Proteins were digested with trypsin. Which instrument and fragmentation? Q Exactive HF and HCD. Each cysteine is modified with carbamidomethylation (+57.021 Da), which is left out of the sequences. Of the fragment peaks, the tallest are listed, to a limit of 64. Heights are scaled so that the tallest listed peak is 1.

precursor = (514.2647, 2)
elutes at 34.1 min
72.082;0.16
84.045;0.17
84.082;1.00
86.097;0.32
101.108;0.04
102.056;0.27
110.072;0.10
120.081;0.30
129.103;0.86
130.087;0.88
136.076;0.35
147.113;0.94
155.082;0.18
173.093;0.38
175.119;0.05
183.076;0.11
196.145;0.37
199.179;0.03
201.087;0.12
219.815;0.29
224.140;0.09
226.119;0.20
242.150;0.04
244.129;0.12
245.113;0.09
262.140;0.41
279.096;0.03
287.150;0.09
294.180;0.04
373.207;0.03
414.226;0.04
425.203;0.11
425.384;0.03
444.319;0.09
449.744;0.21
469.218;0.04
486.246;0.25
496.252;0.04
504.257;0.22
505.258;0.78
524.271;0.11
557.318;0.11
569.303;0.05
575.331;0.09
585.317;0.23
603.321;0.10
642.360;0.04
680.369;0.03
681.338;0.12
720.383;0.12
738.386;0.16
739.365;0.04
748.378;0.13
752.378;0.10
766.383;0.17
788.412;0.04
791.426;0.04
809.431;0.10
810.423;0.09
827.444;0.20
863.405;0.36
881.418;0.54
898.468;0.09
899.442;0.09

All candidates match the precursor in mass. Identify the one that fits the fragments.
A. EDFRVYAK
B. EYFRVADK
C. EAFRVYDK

Option C.

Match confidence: almost certain, 99%
Annotated peaks: V immonium (72.082), E-H2O immonium (84.045), K-NH3 immonium (84.082), K immonium (101.108), a1 (102.056), F immonium (120.081), y1-H2O (129.103), y1-NH3 (130.087), Y immonium (136.076), y1 (147.113), a2 (173.093), b2-H2O (183.076), b2 (201.087), y2-H2O (244.129), y2-NH3 (245.113), y2 (262.140), YD internal (279.096), y6 2+ (414.226), y3 (425.203), y7 2+ (449.744), b4-H2O (486.246), b4 (504.257), p-H2O 2+ (505.258), y4 (524.271), a5 (575.331), b5-H2O (585.317), b5 (603.321), y5 (680.369), b6-H2O (748.378), b6 (766.383), y6-H2O (809.431), y6-NH3 (810.423), y6 (827.444), b7-H2O (863.405), b7 (881.418), y7 (898.468)